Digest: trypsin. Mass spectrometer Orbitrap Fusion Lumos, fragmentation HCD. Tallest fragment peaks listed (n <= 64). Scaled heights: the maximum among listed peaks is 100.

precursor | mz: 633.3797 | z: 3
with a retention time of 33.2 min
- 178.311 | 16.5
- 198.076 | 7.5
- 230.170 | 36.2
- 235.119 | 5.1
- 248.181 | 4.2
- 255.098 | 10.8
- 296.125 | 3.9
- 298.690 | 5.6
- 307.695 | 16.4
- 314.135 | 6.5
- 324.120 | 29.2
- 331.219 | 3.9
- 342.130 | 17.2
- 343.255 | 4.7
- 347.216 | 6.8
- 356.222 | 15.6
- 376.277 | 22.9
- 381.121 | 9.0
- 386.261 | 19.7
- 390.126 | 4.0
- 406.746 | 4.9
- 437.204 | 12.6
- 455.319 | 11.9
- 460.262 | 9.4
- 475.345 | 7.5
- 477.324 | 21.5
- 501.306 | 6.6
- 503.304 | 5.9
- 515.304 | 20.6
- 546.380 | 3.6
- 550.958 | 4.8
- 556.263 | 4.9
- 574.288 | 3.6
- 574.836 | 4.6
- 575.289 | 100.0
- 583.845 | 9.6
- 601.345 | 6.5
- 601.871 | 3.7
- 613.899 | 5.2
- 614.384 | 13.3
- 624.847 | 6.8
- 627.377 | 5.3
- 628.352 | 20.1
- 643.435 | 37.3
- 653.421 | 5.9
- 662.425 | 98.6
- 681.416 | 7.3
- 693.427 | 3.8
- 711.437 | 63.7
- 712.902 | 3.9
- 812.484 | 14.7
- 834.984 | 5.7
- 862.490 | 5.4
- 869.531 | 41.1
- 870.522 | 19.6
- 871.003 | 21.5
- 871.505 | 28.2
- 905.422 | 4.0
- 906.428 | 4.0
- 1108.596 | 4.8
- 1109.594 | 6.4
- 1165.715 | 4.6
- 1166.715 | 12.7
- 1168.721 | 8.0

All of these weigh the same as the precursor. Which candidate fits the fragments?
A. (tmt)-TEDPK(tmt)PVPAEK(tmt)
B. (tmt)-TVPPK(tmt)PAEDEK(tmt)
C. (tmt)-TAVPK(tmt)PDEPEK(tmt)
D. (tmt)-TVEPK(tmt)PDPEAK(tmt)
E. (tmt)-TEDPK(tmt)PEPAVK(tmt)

E
Counting the matched b and y ions gives 8 for A, 2 for B, 2 for C, 2 for D and 12 for E.

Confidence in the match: 99%
Fragment annotation:
m/z 575.289: b3+
m/z 662.425: y8++
m/z 869.531: y6+
m/z 643.435: y4+
m/z 230.170: whole tag
m/z 324.120: internal EDP-H2O
m/z 376.277: y1+
m/z 515.304: b5++
m/z 628.352: b7++
m/z 342.130: internal EDP
m/z 455.319: internal PK(tmt)
m/z 460.262: b2+
m/z 475.345: y2+
m/z 681.416: internal PK(tmt)PE
m/z 653.421: y8-H2O++
m/z 627.377: precursor-H2O+++
m/z 613.899: y7++
m/z 331.219: b1+
m/z 546.380: y3+